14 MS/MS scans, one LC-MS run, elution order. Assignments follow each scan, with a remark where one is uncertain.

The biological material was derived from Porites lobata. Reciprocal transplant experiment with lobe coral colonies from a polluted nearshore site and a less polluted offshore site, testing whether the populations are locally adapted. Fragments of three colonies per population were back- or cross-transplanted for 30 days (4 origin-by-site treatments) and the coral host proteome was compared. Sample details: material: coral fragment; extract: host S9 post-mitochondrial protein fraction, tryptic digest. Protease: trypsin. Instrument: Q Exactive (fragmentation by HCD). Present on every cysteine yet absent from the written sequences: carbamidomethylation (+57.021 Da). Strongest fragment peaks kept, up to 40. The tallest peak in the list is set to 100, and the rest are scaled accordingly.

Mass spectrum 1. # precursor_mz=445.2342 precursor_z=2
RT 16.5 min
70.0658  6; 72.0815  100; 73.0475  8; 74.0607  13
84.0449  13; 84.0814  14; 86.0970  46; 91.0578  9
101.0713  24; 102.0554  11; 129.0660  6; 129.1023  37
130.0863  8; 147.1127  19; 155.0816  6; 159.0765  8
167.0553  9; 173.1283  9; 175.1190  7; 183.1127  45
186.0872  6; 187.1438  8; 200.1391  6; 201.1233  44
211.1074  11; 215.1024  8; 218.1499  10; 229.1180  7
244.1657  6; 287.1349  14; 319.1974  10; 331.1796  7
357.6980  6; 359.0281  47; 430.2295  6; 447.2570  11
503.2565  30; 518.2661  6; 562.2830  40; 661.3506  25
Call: EVVDQTAK
Confidence: 98%
Labelled peaks:
| m/z | ion |
|---|---|
| 72.08 | immonium V |
| 201.12 | a2 |
| 562.28 | y5 |
| 129.10 | y1-H2O |
| 661.35 | y6 |
| 101.07 | immonium Q |
| 147.11 | y1 |
| 84.08 | immonium K-NH3 |
| 74.06 | immonium T |
| 84.04 | immonium E-H2O |
| 447.26 | y4 |
| 102.06 | a1 |
| 211.11 | b2-H2O |
| 218.15 | y2 |
| 319.20 | y3 |
| 130.09 | y1-NH3 |
| 215.10 | int. VD |
| 229.12 | b2 |
| 331.18 | y6++ |
| 200.14 | y2-H2O |
| 430.23 | y4-NH3 |

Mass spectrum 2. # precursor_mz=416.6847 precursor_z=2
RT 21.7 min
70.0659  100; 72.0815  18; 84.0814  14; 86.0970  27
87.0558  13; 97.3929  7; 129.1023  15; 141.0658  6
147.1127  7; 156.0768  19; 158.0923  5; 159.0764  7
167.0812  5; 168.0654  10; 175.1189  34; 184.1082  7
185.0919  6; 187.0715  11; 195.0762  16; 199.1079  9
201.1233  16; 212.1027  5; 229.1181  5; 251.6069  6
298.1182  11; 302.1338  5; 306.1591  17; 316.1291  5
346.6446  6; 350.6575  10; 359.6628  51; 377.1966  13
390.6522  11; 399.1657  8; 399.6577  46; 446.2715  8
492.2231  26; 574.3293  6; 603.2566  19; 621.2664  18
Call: NPEDAMR
Confidence: 98%
Labelled peaks:
| m/z | ion |
|---|---|
| 70.07 | immonium P |
| 359.66 | y6++ |
| 175.12 | y1 |
| 492.22 | y4 |
| 603.26 | y5-H2O |
| 621.27 | y5 |
| 306.16 | y2 |
| 195.08 | b2-NH3 |
| 87.06 | a1 |
| 377.20 | y3 |
| 187.07 | int. DA |
| 350.66 | y6-H2O++ |
| 159.08 | int. DA-CO |
| 184.11 | a2 |
| 302.13 | y5-H2O++ |
| 212.10 | b2 |
| 158.09 | y1-NH3 |

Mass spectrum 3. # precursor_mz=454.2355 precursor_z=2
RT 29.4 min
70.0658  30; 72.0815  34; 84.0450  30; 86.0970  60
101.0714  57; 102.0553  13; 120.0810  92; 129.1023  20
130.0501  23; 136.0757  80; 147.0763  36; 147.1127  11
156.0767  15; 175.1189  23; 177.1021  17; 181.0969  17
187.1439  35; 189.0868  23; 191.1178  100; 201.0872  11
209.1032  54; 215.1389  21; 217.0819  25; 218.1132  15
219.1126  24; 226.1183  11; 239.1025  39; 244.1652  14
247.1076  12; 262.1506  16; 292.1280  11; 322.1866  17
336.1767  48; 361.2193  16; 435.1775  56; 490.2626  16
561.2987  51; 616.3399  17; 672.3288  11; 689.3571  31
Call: FAQALDSR
Confidence: 85%
Labelled peaks:
| m/z | ion |
|---|---|
| 191.12 | a2 |
| 120.08 | immonium F |
| 86.10 | immonium L/I |
| 101.07 | immonium Q |
| 561.30 | y5 |
| 336.18 | y6-H2O++ |
| 689.36 | y6 |
| 84.05 | immonium Q-NH3 |
| 219.11 | b2 |
| 175.12 | y1 |
| 262.15 | y2 |
| 490.26 | y4 |
| 672.33 | y6-NH3 |

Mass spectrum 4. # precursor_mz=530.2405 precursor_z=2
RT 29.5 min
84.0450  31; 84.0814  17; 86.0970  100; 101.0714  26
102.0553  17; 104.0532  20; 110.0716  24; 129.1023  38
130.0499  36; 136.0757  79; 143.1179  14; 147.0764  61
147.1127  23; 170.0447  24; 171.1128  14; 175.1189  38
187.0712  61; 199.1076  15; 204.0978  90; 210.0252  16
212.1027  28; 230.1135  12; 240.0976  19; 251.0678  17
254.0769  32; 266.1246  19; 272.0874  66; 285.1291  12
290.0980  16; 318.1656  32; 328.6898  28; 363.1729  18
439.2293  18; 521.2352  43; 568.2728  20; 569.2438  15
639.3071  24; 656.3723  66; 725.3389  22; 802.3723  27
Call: QEYAEYTR
Confidence: 95%
Labelled peaks:
| m/z | ion |
|---|---|
| 136.08 | immonium Y |
| 521.24 | p-H2O++ |
| 175.12 | y1 |
| 84.05 | immonium E-H2O |
| 802.37 | y6 |
| 101.07 | a1 |
| 639.31 | y5 |
| 568.27 | y4 |
| 240.10 | b2-H2O |
| 439.23 | y3 |
| 102.06 | immonium E |
| 230.11 | a2 |

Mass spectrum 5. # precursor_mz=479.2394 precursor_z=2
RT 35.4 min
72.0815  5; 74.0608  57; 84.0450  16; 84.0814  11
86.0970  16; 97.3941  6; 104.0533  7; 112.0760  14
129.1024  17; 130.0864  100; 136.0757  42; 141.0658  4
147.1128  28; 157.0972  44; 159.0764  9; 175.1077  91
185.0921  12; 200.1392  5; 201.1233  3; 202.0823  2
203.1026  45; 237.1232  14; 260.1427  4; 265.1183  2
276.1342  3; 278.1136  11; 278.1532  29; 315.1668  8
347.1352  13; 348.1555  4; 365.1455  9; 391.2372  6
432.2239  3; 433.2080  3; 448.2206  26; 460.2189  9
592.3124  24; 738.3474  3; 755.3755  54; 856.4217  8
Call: no confident match

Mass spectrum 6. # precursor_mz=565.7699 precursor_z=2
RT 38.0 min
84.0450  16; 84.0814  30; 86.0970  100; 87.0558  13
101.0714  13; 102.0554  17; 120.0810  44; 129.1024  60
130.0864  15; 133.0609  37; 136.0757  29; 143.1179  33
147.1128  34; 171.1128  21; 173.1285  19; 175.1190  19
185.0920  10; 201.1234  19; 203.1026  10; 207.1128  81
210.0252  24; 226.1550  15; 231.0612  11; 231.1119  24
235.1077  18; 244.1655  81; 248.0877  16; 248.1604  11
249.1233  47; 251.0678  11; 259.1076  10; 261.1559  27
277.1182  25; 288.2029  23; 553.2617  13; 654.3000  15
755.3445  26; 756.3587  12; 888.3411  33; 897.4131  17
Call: EFVTTYENK
Confidence: 95%
Labelled peaks:
| m/z | ion |
|---|---|
| 129.10 | y1-H2O |
| 249.12 | a2 |
| 120.08 | immonium F |
| 147.11 | y1 |
| 84.08 | immonium K-NH3 |
| 136.08 | immonium Y |
| 261.16 | y2 |
| 277.12 | b2 |
| 102.06 | a1 |
| 84.05 | immonium E-H2O |
| 130.09 | y1-NH3 |
| 87.06 | immonium N |
| 553.26 | y4 |
| 259.11 | b2-H2O |

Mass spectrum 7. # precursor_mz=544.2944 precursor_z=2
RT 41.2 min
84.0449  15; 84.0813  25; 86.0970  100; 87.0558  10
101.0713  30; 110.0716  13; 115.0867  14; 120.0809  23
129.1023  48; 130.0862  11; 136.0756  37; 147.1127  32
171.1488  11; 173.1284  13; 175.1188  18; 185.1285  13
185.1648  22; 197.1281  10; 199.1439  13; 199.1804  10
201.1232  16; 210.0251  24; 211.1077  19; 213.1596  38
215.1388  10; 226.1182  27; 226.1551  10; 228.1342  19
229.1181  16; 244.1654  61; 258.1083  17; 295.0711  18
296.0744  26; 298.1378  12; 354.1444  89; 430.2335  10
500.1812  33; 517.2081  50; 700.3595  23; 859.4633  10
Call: unidentified

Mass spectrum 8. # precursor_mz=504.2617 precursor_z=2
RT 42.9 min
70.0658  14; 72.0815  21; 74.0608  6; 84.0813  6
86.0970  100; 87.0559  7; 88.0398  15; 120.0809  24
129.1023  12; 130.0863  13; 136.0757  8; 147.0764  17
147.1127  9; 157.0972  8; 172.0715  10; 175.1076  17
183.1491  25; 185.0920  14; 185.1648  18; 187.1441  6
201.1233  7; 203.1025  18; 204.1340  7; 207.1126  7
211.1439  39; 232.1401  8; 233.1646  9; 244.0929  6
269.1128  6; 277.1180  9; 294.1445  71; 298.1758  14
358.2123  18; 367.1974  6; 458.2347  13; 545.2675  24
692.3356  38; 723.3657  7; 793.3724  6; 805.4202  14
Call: NGLNELYGK
Confidence: 85%
Labelled peaks:
| m/z | ion |
|---|---|
| 86.10 | immonium L/I |
| 130.09 | y1-NH3 |
| 129.10 | y1-H2O |
| 172.07 | b2 |
| 147.11 | y1 |
| 136.08 | immonium Y |
| 204.13 | y2 |
| 723.37 | y6 |
| 87.06 | a1 |
| 367.20 | y3 |
| 84.08 | immonium K-NH3 |

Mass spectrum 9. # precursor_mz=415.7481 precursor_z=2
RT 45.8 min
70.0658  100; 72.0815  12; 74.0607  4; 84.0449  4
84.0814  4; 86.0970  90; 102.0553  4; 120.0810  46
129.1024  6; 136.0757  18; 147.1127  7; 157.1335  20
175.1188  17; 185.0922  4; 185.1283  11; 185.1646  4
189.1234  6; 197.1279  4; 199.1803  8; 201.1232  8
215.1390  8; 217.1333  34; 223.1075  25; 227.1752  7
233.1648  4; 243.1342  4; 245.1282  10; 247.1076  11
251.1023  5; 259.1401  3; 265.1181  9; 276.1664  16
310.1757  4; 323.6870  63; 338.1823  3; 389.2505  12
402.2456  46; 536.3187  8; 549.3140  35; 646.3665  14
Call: LAPFGVAR
Confidence: 60%
Labelled peaks:
| m/z | ion |
|---|---|
| 70.07 | immonium P |
| 86.10 | immonium L/I |
| 323.69 | y6++ |
| 120.08 | immonium F |
| 402.25 | y4 |
| 549.31 | y5 |
| 217.13 | int. PF-CO |
| 157.13 | a2 |
| 175.12 | y1 |
| 646.37 | y6 |
| 72.08 | immonium V |
| 185.13 | b2 |
| 245.13 | int. PF |

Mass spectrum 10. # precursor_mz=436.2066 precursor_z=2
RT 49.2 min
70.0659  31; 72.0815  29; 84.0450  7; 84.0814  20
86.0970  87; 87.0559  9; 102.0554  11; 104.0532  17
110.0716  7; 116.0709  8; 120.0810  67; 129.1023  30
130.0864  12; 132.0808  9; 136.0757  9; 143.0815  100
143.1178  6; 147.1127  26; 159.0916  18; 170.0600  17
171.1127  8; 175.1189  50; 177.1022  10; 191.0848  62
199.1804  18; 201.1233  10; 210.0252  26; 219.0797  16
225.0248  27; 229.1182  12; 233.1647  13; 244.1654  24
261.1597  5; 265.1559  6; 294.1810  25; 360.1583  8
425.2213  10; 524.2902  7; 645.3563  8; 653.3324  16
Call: SMEVMFK
Confidence: 90%
Labelled peaks:
| m/z | ion |
|---|---|
| 120.08 | immonium F |
| 191.08 | a2 |
| 129.10 | y1-H2O |
| 72.08 | immonium V |
| 147.11 | y1 |
| 294.18 | y2 |
| 84.08 | immonium K-NH3 |
| 104.05 | immonium M |
| 219.08 | b2 |
| 653.33 | y5 |
| 130.09 | y1-NH3 |
| 102.06 | immonium E |
| 425.22 | y3 |
| 360.16 | int. MEV |
| 84.05 | immonium E-H2O |
| 524.29 | y4 |

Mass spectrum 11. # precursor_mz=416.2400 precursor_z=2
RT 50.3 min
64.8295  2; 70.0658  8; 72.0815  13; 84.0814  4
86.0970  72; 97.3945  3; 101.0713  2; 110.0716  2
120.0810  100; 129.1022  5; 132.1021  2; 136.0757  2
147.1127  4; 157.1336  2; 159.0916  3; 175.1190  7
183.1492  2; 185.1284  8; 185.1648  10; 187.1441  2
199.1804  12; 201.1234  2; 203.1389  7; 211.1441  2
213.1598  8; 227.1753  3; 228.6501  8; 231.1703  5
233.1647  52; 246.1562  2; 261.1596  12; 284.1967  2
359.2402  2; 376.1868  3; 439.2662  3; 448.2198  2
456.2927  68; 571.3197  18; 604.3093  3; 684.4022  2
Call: FLDPIAR
Confidence: 90%
Labelled peaks:
| m/z | ion |
|---|---|
| 120.08 | immonium F |
| 86.10 | immonium L/I |
| 456.29 | y4 |
| 233.16 | a2 |
| 571.32 | y5 |
| 261.16 | b2 |
| 70.07 | immonium P |
| 185.13 | int. IA |
| 228.65 | y4++ |
| 175.12 | y1 |
| 376.19 | b3 |
| 439.27 | y4-NH3 |
| 211.14 | int. PI |
| 157.13 | int. IA-CO |
| 246.16 | y2 |
| 183.15 | int. PI-CO |
| 684.40 | y6 |
| 359.24 | y3 |

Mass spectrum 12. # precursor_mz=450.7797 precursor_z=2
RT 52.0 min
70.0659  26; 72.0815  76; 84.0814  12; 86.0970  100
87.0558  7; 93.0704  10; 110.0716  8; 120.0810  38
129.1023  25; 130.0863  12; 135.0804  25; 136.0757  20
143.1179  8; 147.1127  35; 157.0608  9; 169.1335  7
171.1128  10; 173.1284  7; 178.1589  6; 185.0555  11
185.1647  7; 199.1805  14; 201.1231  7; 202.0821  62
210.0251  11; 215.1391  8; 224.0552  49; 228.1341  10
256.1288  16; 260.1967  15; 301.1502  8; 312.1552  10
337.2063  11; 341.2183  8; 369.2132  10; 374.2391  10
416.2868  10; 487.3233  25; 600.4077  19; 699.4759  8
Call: NSLVNILK
Confidence: 60%
Lower-ranked matches: NSVLNILK (5%)
The peaks leave doubt about the order of one residue pair.
Labelled peaks (first sequence):
| m/z | ion |
|---|---|
| 86.10 | immonium L/I |
| 72.08 | immonium V |
| 202.08 | b2 |
| 147.11 | y1 |
| 487.32 | y4 |
| 129.10 | y1-H2O |
| 260.20 | y2 |
| 84.08 | immonium K-NH3 |
| 130.09 | y1-NH3 |
| 185.06 | b2-NH3 |
| 228.13 | int. NI |
| 341.22 | int. NIL |
| 699.48 | y6 |
| 87.06 | a1 |
| 201.12 | int. SL |
| 173.13 | int. SL-CO |

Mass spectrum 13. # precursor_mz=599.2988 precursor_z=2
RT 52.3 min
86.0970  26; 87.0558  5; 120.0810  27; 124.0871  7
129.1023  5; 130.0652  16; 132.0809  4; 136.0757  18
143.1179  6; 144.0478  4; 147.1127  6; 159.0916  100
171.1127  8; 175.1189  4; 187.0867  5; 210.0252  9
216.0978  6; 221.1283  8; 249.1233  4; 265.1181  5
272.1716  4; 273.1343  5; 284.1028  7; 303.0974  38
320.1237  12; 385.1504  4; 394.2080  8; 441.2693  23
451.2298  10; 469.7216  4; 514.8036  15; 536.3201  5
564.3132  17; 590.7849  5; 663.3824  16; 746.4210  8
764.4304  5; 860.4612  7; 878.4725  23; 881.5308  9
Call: no peptide assigned

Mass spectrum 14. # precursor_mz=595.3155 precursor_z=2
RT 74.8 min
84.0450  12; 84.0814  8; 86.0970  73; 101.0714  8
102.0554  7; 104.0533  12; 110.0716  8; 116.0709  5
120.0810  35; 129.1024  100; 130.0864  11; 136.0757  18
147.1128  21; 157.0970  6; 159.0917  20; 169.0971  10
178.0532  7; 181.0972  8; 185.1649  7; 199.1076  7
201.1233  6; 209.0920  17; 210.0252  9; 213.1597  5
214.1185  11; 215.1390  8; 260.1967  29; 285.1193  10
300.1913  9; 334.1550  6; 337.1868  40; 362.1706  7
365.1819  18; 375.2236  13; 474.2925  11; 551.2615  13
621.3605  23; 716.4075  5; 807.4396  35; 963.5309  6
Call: EPGVWFVDLK
Confidence: 99%
Labelled peaks:
| m/z | ion |
|---|---|
| 129.10 | y1-H2O |
| 86.10 | immonium L/I |
| 807.44 | y6 |
| 120.08 | immonium F |
| 260.20 | y2 |
| 621.36 | y5 |
| 147.11 | y1 |
| 159.09 | immonium W |
| 365.18 | b4-H2O |
| 209.09 | b2-H2O |
| 551.26 | b5-H2O |
| 375.22 | y3 |
| 84.05 | immonium E-H2O |
| 474.29 | y4 |
| 130.09 | y1-NH3 |
| 84.08 | immonium K-NH3 |
| 102.06 | a1 |
| 362.17 | int. FVD |
| 199.11 | a2 |
| 334.16 | int. WF |
| 963.53 | y8 |
| 157.10 | int. GV |